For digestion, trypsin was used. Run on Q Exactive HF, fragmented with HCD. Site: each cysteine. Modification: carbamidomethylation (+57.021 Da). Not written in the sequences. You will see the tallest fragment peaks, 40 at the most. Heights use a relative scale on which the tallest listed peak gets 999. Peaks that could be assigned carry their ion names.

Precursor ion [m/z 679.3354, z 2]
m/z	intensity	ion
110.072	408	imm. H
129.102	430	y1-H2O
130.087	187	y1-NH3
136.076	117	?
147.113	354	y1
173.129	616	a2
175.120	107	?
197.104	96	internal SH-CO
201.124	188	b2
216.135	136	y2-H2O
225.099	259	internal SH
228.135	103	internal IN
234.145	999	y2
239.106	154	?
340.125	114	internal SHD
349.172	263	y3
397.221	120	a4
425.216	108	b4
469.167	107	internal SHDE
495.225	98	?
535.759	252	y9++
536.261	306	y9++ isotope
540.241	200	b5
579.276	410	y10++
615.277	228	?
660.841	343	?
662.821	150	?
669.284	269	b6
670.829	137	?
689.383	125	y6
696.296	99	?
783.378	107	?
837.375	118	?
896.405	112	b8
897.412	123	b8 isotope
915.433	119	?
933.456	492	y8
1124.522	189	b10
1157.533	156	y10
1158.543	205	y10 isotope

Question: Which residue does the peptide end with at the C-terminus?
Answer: K, lysine.

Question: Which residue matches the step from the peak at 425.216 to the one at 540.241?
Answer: The spacing of 115.025 matches aspartate (D), whose residue mass is 115.027.

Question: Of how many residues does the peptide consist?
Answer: Peptide length = 12 residues.

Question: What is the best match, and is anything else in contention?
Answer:
1. SLSHDEINLDSK 99%

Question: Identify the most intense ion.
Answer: The signal at m/z 234.145 is annotated y2: the last 2 residues (SK), charge 1+.

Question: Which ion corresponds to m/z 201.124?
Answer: m/z 201.124 is due to b2, that is, the first 2 residues (SL), charge 1+.